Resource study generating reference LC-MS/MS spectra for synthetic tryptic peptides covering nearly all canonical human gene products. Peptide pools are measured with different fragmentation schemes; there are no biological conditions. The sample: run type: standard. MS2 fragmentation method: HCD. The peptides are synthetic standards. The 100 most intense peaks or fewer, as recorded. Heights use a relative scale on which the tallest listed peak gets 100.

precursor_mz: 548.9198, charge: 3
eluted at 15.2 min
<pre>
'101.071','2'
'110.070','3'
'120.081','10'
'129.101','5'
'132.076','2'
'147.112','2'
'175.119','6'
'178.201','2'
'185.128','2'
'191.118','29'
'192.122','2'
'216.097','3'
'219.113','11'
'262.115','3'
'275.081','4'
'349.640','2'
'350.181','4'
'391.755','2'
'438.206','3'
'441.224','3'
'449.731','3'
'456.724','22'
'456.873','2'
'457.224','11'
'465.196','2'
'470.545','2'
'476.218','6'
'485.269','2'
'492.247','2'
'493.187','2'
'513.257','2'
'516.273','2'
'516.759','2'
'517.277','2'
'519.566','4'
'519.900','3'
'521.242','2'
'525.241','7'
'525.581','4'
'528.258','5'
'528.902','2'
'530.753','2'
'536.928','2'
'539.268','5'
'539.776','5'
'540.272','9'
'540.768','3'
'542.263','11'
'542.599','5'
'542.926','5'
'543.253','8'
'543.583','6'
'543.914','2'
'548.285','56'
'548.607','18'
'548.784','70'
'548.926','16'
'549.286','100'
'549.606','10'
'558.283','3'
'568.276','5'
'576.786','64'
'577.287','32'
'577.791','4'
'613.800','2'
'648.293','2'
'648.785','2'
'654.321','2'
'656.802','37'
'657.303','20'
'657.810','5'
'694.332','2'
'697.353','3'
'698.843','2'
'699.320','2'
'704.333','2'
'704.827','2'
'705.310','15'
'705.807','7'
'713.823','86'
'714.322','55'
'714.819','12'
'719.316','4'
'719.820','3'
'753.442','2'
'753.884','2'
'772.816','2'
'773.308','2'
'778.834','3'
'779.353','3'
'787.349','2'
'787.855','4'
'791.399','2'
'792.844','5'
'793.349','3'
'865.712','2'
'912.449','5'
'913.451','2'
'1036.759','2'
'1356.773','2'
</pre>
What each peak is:
y11++ 713.82
y9++ 576.79
y11++ isotope 714.32
y10++ 656.80
y9++ isotope 577.29
a2 191.12
y10++ isotope 657.30
y11-NH3++ 705.31
y11++ 2nd isotope 714.82
b2 219.11
immonium F 120.08
y11-NH3++ isotope 705.81
y12+++ 525.24
y1 175.12
y11+++ 476.22
y10++ 2nd isotope 657.81
y8++ 528.26
y9-NH3++ 568.28
y9++ 2nd isotope 577.79
int. NC[+57.0215] 275.08
y12++ isotope 787.86
y3 441.22
immonium H 110.07
y12-NH3++ 778.83
y10+++ 438.21
y12++ 787.35
b4 493.19
a2 isotope 192.12
y10-NH3++ 648.29
y11-H2O++ 704.83
Putative peptide: AFNC[+57.0215]PSSFHRHER
Est. probability: 0.99
Bonds covered: 7 of 12
Observed mass: 1643.738 Da
Order not fixed by the main ion series: S6-R10, H11-E12